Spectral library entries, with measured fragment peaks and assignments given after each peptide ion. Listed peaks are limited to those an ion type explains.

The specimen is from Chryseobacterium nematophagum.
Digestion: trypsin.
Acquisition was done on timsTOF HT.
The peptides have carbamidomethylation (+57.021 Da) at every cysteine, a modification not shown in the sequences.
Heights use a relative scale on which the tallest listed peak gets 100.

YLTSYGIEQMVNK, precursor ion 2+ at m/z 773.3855
(249.159) 21 (a2)
(277.156) 29 (b2)
(447.223) 19 (b4-H2O)
(619.323) 25 (y5)
(628.296) 19 (b5)
(667.312) 17 (b6-H2O)
(685.317) 29 (b6)
(748.367) 58 (y6)
(861.444) 15 (y7)
(918.471) 100 (y8)
(1081.536) 40 (y9)
(1168.563) 41 (y10)
(1269.614) 82 (y11)
How sure: almost certain

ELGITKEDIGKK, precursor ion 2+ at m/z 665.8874
(300.158) 1 (b3)
(445.315) 6 (y4)
(516.305) 1 (y9 2+)
(560.343) 1 (y5)
(689.380) 3 (y6)
(817.477) 6 (y7)
(868.439) 2 (b8-H2O)
(886.447) 3 (b8)
(918.529) 13 (y8)
(999.536) 1 (b9)
(1088.633) 12 (y10)
(1184.652) 2 (b11)
(1201.722) 6 (y11)
(1330.762) 100 (p)
How sure: almost certain